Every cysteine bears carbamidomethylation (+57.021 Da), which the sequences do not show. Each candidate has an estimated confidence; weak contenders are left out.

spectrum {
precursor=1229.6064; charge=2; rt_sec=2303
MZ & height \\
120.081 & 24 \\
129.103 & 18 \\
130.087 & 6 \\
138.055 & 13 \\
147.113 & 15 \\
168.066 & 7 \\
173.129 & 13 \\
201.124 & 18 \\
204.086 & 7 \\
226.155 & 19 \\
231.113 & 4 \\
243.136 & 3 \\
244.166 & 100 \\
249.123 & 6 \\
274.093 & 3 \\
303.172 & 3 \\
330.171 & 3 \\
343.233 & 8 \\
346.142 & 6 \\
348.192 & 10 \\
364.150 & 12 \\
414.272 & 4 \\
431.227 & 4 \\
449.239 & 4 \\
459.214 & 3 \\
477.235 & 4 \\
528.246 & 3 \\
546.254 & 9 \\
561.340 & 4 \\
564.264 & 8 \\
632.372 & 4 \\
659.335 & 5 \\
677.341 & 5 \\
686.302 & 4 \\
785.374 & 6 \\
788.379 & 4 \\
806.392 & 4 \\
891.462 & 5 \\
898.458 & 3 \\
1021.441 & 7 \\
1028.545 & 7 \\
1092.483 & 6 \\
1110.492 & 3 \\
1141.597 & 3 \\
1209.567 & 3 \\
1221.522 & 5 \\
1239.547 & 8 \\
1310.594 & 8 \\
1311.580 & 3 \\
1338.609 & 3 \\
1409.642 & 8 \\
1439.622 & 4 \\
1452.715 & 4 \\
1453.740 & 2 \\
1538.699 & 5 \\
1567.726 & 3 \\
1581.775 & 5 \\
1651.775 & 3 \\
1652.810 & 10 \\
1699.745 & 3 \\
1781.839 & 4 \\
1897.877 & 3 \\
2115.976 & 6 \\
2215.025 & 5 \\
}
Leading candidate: SLFTDLEAEN[-17.0265]DVLHCVAFAVPK (0.70) / anything else (0.30)
Neutral mass: 2457.198 Da
Fragment matches:
mz,ion
244.166,y2+
120.081,imm F
226.155,y2-H2O+
201.124,b2+
129.103,y1-H2O+
147.113,y1+
173.129,a2+
364.150,int. FTD
1652.810,y15+
348.192,b3+
546.254,b5-H2O+
343.233,y3+
564.264,b5+
1028.545,y9+
130.087,y1-NH3+
249.123,int. FT
2115.976,b19+
346.142,int. FTD-H2O
659.335,b6-H2O+
2215.025,b20+
1581.775,y14+
677.341,b6+
891.462,y8+
449.239,b4+
1781.839,y16+
477.235,int. LFTD
788.379,b7-H2O+
231.113,int. FT-H2O
1452.715,y13+
414.272,y4+
806.392,b7+
632.372,y6+
561.340,y5+
431.227,b4-H2O+
243.136,int. LE
1141.597,y10+
1567.726,b14+
1897.877,b17+

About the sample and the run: The sample was taken from Homo sapiens. Serum diluted in 8 M urea, reduced (DTT), alkylated (IAA), trypsin digested, SepPak desalted; 500 ng on EASY-nLC 1200 with 40 cm C18 column, Q Exactive HF, data-dependent top-15 HCD. Sample conditions: material: serum; clinical group: HLA-conferred type 1 diabetes risk. Enzyme used for proteolysis: trypsin. Instrument = Q Exactive HF; fragmentation = HCD.